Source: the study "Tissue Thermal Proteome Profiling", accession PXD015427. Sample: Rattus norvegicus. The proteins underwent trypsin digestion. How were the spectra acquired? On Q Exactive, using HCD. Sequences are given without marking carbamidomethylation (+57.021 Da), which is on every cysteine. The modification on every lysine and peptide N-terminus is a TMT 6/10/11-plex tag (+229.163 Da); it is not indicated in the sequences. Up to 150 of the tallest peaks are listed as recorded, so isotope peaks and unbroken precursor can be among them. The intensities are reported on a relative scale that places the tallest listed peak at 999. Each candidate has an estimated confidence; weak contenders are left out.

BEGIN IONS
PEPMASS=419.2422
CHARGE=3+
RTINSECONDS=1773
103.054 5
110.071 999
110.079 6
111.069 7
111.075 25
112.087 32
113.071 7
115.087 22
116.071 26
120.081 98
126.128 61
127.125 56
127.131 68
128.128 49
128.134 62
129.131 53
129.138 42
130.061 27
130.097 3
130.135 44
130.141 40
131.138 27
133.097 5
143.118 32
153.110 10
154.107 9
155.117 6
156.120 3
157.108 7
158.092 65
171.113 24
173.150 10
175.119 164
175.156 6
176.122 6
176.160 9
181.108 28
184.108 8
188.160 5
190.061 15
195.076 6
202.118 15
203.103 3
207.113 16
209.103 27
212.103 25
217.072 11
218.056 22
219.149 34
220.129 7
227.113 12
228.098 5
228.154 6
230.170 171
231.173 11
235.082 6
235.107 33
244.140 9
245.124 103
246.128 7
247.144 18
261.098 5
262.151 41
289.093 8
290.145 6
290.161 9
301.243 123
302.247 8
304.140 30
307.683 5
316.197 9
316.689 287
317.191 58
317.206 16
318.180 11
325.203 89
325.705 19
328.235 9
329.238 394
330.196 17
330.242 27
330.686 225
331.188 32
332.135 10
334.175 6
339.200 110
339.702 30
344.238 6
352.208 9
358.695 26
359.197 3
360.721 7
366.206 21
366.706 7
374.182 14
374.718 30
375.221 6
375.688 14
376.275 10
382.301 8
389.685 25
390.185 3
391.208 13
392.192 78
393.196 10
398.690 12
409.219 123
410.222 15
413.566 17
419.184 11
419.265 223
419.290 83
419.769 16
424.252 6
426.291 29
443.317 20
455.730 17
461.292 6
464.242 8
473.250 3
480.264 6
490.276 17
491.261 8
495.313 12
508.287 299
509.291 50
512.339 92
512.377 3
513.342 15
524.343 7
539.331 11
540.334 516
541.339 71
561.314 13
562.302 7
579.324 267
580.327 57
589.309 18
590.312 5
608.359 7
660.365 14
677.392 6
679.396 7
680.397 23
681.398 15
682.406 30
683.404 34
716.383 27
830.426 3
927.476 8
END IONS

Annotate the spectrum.
- y1 +R, 175.119
- y2 +S, 262.151
- y3 +F, 409.219
- y4 +V, 508.287
- y5 +A, 579.324
- y6 +H, 716.383
- y6^2+, 358.695
- y7 +N, 830.426
- y8 +P, 927.476
- y8^2+, 464.242
- b1 +V, 329.238
- b2 +P, 426.291
- b3 +N, 540.334
- b4 +H, 677.392
- b4^2+, 339.200
- b5^2+ +A, 374.718
- b6^2+ +V, 424.252
- y1-H2O, 157.108
- y1-NH3, 158.092
- y2-H2O, 244.140
- y2-NH3, 245.124
- y3-H2O, 391.208
- y3-NH3, 392.192
- y4-H2O, 490.276
- y4-NH3, 491.261
- y5-H2O, 561.314
- y5-NH3, 562.302
- y8-NH3^2+, 455.730
- b4-NH3, 660.365
- b4-H2O^2+, 330.196
- b4-NH3^2+, 330.686
- b5-NH3^2+, 366.206
- a1, 301.243
- a3, 512.339
- precursor-NH3^3+, 413.566
- int AV-CO, 143.118
- int AV, 171.113
- int HA-CO, 181.108
- int PN-CO, 184.108
- int FS-CO, 207.113
- int HA, 209.103
- int PN, 212.103
- int VF-CO, 219.149
- int FS, 235.107
- int VF, 247.144
- int AVF, 318.180
- int VFS, 334.175
- imm H, 110.071
- imm R-NH3, 112.087
- imm F, 120.081
- tag ion, 230.170
- reporter ion, 126.128
- reporter ion, 127.125
- reporter ion, 127.131
- reporter ion, 128.128
- reporter ion, 128.134
- reporter ion, 129.131
- reporter ion, 129.138
- reporter ion, 130.135
- reporter ion, 130.141
- reporter ion, 131.138
- imm H iso1, 111.075
- y1 iso1, 176.122
- tag ion iso1, 231.173
- y2-NH3 iso1, 246.128
- a1 iso1, 302.247
- b1 iso1, 330.242
- b4-NH3^2+ iso1, 331.188
- b4^2+ iso1, 339.702
- y6^2+ iso1, 359.197
- b5-NH3^2+ iso1, 366.706
- b5^2+ iso1, 375.221
- y3-NH3 iso1, 393.196
- y3 iso1, 410.222
- y4 iso1, 509.291
- a3 iso1, 513.342
- b3 iso1, 541.339
- y5 iso1, 580.327

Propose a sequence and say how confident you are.
VPNHAVFSR
P(correct): 99%

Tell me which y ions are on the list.
y1, y2, y3, y4, y5, y6, y7 and y8.

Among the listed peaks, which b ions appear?
b1, b2, b3, b4, b5 and b6.

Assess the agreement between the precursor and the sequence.
The m/z calculates to 419.2418, so the error is +0.9 ppm.